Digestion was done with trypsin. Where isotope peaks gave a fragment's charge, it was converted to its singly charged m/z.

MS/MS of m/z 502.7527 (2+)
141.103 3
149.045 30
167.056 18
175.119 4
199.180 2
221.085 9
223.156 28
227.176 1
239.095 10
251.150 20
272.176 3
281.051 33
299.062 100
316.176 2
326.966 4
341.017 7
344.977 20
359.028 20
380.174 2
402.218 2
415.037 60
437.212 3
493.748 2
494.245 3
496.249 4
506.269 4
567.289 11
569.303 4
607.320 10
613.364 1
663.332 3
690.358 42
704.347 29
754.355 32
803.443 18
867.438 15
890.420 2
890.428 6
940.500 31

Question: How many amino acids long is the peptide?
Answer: 8 residues in total.

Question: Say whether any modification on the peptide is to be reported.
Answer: Yes. To be listed: oxidation on M3.

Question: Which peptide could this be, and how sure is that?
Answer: HIM(ox)TSPFR [confident, 99%]

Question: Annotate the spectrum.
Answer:
* 690.36 = y6-CH4SO
* 754.36 = y6
* 223.16 = a2
* 251.15 = b2
* 803.44 = y7-CH4SO
* 867.44 = y7
* 607.32 = y5
* 506.27 = y4
* 175.12 = y1
* 402.22 = y3-NH3
* 493.75 = precursor-H2O++
* 380.17 = b3-H2O